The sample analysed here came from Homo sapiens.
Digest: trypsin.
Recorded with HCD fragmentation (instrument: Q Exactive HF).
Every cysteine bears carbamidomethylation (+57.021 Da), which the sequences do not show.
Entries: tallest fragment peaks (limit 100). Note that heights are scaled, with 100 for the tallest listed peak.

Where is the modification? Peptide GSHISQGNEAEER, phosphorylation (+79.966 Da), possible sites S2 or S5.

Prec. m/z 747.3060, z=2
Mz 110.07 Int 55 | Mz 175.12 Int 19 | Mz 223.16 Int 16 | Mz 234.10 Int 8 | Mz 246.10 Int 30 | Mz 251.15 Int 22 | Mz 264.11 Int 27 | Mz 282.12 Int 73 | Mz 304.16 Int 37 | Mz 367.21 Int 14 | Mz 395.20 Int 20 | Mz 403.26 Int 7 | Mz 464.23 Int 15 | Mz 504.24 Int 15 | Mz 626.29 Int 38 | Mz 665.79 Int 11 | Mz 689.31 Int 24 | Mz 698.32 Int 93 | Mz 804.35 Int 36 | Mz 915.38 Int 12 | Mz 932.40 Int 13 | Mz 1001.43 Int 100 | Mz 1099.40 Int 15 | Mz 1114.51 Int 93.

A modification at S5 accounts for b3 at 282.12, b4 at 395.20 and y9 at 1099.40, whereas one at S2 does not. The site is S5: GSHIS(+79.97)QGNEAEER.

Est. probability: 99%
Assigned peaks:
- H immonium, 110.07
- y1, 175.12
- int HI-CO, 223.16
- int HI, 251.15
- b3-H2O, 264.11
- b3, 282.12
- y2, 304.16
- a4, 367.21
- b4, 395.20
- b5-H3PO4, 464.23
- y4, 504.24
- y11-H3PO4++, 626.29
- precursor-H3PO4++, 698.32
- y7, 804.35
- y8-NH3, 915.38
- y8, 932.40
- y9-H3PO4, 1001.43
- y9, 1099.40
- y10-H3PO4, 1114.51